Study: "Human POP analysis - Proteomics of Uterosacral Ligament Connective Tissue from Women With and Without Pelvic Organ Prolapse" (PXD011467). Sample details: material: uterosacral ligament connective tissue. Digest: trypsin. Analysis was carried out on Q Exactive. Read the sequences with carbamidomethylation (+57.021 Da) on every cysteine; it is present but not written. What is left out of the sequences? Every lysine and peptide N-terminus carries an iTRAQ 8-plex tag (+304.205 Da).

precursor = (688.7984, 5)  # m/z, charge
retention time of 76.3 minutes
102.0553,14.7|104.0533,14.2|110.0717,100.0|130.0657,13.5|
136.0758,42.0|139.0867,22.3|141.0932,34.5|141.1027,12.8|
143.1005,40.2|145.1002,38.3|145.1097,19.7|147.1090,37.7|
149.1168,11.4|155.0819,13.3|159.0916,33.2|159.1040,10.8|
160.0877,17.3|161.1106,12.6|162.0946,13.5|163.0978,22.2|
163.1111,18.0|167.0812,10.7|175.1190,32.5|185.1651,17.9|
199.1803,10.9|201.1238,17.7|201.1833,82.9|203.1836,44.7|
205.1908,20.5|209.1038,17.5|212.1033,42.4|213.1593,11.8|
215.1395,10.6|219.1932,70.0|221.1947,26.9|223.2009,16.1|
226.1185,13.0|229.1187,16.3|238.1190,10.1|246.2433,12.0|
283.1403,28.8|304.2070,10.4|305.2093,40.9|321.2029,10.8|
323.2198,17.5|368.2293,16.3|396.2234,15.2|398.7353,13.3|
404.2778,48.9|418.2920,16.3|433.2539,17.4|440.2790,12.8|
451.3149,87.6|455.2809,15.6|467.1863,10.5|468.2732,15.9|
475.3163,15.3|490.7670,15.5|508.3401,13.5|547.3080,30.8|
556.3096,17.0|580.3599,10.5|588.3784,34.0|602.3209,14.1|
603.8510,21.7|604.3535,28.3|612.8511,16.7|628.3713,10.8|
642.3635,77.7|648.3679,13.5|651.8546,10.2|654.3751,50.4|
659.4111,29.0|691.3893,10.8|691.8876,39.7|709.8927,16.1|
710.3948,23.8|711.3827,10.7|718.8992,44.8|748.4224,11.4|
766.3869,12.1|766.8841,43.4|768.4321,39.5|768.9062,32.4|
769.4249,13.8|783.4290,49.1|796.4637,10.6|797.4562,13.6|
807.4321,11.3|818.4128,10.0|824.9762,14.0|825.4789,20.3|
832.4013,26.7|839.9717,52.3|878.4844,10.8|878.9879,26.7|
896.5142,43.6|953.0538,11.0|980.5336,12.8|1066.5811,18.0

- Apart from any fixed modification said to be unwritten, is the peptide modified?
  Negative.

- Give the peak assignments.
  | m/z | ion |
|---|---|
| 175.1190 | y1 |
| 433.2539 | y4^2+ |
| 980.5336 | y5 |
| 490.7670 | y5^2+ |
| 547.3080 | y6^2+ |
| 603.8510 | y7^2+ |
| 654.3751 | y8^2+ |
| 718.8992 | y9^2+ |
| 768.4321 | y10^2+ |
| 824.9762 | y11^2+ |
| 404.2778 | b1 |
| 475.3163 | b2 |
| 604.3535 | b3 |
| 691.3893 | b4 |
| 642.3635 | b6^2+ |
| 783.4290 | b10^2+ |
| 839.9717 | b11^2+ |
| 896.5142 | b12^2+ |
| 953.0538 | b13^2+ |
| 709.8927 | y9-18^2+ |
| 710.3948 | b8-18^2+ |
| 226.1185 | int PGA |
| 283.1403 | int PGAG |
| 396.2234 | int PGAGL |
| 102.0553 | immonium E |
| 305.2093 | cleaved tag |
| 825.4789 | y11^2+ isotope |

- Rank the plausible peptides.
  {"VAESCKPGAGLLLVETLLDEEKR": "99%"}

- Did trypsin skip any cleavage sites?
  Cleavage was missed after K22, for a total of 1.

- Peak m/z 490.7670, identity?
  The peak at m/z 490.7670 comes from y5^2+, that is, the last 5 residues (DEEKR), charge 2+.

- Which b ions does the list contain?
  b1, b2, b3, b4, b6, b10, b11, b12 and b13.

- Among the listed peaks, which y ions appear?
  y1, y4, y5, y6, y7, y8, y9, y10 and y11.